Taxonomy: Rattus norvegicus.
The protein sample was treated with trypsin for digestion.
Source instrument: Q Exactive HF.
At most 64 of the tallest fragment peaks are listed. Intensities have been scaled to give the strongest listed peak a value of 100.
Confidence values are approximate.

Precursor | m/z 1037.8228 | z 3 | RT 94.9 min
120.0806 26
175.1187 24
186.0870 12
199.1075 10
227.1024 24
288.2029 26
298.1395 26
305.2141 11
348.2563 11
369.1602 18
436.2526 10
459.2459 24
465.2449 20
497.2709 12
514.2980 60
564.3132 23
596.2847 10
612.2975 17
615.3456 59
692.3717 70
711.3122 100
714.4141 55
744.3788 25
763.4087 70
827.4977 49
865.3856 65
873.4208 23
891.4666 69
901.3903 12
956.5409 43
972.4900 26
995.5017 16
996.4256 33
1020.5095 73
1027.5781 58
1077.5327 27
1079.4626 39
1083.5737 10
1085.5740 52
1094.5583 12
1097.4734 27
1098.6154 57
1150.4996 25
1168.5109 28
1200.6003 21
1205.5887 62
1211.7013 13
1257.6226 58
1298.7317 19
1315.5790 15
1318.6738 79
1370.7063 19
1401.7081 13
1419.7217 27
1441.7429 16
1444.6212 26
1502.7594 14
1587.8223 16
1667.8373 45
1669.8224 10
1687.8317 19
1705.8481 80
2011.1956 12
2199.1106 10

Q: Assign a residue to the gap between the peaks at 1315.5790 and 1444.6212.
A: The spacing comes out at 129.0422. That corresponds to glutamate (E), residue mass 129.0426.

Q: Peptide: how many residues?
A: It has 25 residues.

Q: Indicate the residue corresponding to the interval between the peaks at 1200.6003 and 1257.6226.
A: The interval measures 57.0223 and matches glycine (G), residue mass 57.0215.

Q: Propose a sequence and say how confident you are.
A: (tmtpro)-MC(cam)DPGMTAFEPEALGN(deam)LVEGLDFHR
ID confidence: 0.99
Alternatives: n/a

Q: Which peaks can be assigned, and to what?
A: 120.0806 is imm. F | 175.1187 is y1 | 298.1395 is int(PEA) | 305.2141 is tag ion | 436.2526 is b1 | 459.2459 is y3 | 596.2847 is b2 | 711.3122 is b3 | 744.3788 is y6 | 865.3856 is b5 | 873.4208 is y7 | 972.4900 is y8 | 996.4256 is b6 | 1079.4626 is b7-H2O | 1085.5740 is y9 | 1097.4734 is b7 | 1150.4996 is b8-H2O | 1168.5109 is b8 | 1200.6003 is y10 | 1257.6226 is y11 | 1315.5790 is b9 | 1370.7063 is y12 | 1441.7429 is y13 | 1444.6212 is b10 | 1667.8373 is y15

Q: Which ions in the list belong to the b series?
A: b1, b2, b3, b5, b6, b7, b8, b9 and b10.